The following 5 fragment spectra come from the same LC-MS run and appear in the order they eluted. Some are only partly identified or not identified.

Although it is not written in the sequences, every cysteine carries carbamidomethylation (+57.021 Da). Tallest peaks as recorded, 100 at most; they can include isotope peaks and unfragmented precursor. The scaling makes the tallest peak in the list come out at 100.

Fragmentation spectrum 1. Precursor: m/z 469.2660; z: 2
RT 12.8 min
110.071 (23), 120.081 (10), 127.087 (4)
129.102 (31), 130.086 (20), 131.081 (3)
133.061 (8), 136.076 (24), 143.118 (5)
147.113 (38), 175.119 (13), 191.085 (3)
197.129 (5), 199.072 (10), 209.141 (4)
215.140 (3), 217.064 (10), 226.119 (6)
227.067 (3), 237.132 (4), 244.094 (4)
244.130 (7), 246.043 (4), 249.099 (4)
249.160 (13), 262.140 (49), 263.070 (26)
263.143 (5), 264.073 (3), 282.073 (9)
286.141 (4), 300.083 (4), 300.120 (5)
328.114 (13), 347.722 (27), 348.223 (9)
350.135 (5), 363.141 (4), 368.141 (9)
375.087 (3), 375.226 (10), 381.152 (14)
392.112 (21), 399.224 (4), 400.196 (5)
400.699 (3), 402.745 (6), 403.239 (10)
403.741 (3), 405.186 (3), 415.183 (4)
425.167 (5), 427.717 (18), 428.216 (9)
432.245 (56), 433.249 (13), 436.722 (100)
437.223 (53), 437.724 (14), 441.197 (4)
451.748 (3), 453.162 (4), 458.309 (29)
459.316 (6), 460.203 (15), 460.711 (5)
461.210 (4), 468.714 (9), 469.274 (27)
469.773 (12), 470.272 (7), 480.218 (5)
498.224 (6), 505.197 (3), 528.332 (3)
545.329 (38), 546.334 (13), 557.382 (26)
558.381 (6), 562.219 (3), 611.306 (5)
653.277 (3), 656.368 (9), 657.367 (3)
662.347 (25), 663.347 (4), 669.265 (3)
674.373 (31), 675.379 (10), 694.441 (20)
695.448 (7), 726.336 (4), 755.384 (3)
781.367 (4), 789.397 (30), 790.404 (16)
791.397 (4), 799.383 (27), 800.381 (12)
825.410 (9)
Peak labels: imm. H (110.071); y_1 (175.119); b_2-NH3 (227.067); b_2 (244.094); y_6 2+ (347.722); y_6 2+ isotope (348.223); b_3-H2O (363.141); b_3 (381.152); y_7-NH3 2+ (403.239); y_7-NH3 2+ isotope (403.741); y_4 (458.309); y_4 isotope (459.316); b_4 (480.218); y_5 (557.382); y_5 isotope (558.381); y_6 (694.441); y_6 isotope (695.448)
Leading candidate: DQHVGILR - high
Probably mixed in: M(ox)DELGIDK (2+, m/z 468.72): y_1 (147.113); y_2 (262.140); b_2 (263.070); y_3 (375.226); b_3 (392.112); y_4 (432.245); b_4 (505.197); y_5 (545.329); b_5 (562.219); y_6 (674.373); y_7 (789.397)

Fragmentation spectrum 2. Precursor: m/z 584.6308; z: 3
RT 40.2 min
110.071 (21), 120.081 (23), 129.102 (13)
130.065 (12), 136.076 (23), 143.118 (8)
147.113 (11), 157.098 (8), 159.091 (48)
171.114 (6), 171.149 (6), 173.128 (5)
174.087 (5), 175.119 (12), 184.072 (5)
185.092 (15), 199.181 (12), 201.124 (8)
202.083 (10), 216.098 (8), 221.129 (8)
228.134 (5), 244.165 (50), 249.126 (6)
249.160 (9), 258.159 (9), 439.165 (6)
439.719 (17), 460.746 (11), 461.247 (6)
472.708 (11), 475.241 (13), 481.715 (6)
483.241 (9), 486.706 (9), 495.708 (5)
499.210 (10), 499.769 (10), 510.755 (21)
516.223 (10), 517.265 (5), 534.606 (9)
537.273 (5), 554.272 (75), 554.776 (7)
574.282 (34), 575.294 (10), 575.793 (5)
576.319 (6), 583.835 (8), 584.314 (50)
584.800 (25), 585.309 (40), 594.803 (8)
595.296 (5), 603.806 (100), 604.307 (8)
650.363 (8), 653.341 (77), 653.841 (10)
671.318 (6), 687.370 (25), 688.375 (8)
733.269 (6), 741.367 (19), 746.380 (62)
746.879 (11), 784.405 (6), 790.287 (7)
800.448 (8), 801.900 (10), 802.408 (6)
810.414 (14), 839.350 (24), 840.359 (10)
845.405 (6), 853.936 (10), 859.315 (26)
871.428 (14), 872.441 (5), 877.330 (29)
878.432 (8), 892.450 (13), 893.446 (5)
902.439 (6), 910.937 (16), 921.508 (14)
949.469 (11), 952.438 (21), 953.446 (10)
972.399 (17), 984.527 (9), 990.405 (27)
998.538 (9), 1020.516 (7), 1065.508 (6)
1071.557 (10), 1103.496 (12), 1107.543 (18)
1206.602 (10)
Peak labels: y_1-H2O (129.102); y_1 (147.113); y_2 (244.165); b_5 (499.210); y_5 (517.265); y_6 (574.282); y_7 (687.370); y_7 isotope (688.375); y_8 (800.448); y_17-H2O 2+ (810.414); b_9 (839.350); b_9 isotope (840.359); b_10 (952.438); b_10 isotope (953.446); b_11 (1065.508)
Leading candidate: NPDTAPGGELLLGGTDPK - high

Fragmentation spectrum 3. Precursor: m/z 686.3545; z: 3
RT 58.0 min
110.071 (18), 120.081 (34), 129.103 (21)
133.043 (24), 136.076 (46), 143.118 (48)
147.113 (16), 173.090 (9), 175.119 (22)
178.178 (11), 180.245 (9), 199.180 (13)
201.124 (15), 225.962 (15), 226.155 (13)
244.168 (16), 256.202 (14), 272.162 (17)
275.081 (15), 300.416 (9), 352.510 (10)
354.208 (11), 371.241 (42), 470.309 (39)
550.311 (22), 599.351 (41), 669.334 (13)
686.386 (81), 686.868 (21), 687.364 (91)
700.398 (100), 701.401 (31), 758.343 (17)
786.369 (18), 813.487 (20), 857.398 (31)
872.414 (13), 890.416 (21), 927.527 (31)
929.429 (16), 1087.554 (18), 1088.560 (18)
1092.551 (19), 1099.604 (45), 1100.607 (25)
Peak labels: imm. C(cam) (133.043); y_1 (175.119); internal CN (275.081); y_3 (371.241); y_4 (470.309); y_5 (599.351); y_6 (700.398); y_6 isotope (701.401); b_8 (786.369); y_7 (813.487); b_9 (857.398); y_8 (927.527); y_9 (1087.554); y_9 isotope (1088.560)
Leading candidate: VSGNEADLALCNLTEVPVR - high

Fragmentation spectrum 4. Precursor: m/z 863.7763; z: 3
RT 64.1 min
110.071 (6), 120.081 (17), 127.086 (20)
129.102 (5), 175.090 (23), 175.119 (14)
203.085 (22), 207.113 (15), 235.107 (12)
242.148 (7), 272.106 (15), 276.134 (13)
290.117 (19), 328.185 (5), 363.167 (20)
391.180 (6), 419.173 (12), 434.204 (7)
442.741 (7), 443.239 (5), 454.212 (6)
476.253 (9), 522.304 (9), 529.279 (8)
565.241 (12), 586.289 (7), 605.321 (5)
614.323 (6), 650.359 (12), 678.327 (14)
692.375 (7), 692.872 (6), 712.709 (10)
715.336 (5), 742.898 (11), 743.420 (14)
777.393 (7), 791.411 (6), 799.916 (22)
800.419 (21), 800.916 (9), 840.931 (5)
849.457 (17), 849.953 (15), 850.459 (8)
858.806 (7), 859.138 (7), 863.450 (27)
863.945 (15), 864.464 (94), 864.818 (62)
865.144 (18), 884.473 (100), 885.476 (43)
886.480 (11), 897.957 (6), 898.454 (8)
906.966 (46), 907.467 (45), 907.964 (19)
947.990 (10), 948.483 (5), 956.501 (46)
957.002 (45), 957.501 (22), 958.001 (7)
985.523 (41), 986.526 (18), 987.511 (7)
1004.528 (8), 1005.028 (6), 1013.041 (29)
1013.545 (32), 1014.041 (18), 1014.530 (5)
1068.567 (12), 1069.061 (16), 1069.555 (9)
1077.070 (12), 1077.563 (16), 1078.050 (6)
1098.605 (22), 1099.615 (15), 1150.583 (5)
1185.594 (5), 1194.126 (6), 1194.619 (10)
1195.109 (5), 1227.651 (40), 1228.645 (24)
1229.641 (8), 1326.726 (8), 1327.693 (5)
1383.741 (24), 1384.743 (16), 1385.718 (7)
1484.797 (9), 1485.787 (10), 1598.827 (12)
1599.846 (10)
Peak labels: nothing assigned
Leading candidate: unidentified

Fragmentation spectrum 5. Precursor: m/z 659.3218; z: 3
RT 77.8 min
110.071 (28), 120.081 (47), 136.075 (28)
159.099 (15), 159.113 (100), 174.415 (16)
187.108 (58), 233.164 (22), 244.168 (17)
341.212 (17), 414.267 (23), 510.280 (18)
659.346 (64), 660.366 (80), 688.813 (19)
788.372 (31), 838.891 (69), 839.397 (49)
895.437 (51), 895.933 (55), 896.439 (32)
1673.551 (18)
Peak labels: nothing assigned
Leading candidate: not identified

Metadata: Taxon: Scophthalmus maximus. Sample details: material: liver lipid droplets; time: 48 hours post-injection; treatment: PBS injection (control). The sample was digested using trypsin. Data were collected with HCD fragmentation on Q Exactive HF.